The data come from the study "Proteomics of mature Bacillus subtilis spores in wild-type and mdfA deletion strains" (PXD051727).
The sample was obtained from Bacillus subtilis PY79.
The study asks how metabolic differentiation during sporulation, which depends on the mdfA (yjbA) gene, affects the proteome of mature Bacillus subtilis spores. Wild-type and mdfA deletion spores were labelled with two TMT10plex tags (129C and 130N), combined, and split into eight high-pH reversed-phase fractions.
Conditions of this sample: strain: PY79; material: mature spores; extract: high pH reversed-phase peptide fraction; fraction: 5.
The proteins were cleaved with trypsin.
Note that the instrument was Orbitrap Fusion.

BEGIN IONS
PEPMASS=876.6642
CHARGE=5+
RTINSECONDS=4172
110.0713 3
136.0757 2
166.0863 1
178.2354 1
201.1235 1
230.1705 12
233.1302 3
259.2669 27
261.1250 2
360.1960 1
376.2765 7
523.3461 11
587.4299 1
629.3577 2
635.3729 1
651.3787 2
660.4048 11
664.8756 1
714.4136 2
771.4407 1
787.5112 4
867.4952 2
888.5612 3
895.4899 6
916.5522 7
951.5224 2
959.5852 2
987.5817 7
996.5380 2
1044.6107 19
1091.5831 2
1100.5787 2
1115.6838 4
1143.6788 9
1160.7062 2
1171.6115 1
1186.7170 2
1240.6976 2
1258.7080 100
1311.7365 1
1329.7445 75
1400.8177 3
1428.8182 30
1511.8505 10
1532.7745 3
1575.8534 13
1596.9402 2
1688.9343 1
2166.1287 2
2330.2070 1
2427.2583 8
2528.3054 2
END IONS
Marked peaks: y1 +K(tmt) (376.2765), y2 +F (523.3461), y3 +H (660.4048), y5 +YQ (951.5224), b1 +(tmt)-K(tmt) (587.4299), b3 +AE (787.5112), b4 +E (916.5522), b5 +A (987.5817), b6 +G (1044.6107), b7 +V (1143.6788), b8 +D (1258.7080), b9 +A (1329.7445), b10 +V (1428.8182), b11 +M(ox) (1575.8534), b12 +L (1688.9343), y4-NH3 (771.4407), y7-CH4SO (1091.5831), y11-CH4SO (1532.7745), y15-CH4SO (2330.2070), y16-CH4SO (2427.2583), y17-CH4SO (2528.3054), b8-H2O (1240.6976), b9-H2O (1311.7365), b11-CH4SO (1511.8505), a4 (888.5612), a7 (1115.6838), a10 (1400.8177), internal VT (201.1235), internal M(ox)L-CO (233.1302), internal M(ox)L (261.1250), internal VM(ox)L (360.1960), internal YNK(tmt) (635.3729), internal PYYNK(tmt) (895.4899), imm H (110.0713), imm Y (136.0757), cleaved tag (230.1705)
Assignment: (tmt)-K(tmt)AEEAGVDAVM(ox)LVTPYYNK(tmt)PSQEGM(ox)YQHFK(tmt)
Confidence in the match: 0.99
Modified residues: a TMT 6/10/11-plex tag on the N-terminus, a TMT 6/10/11-plex tag on K1, oxidation on M11, a TMT 6/10/11-plex tag on K19, oxidation on M25 and a TMT 6/10/11-plex tag on K30
Chemical formula: C186[13C]16H312N42[15N]4O57S2
Cleavages seen: 15 of 29
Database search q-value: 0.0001
Protein: 4-hydroxy-tetrahydrodipicolinate synthase (dapA, Q04796)
Residues: 92-121
Observed mass: 4378.285 Da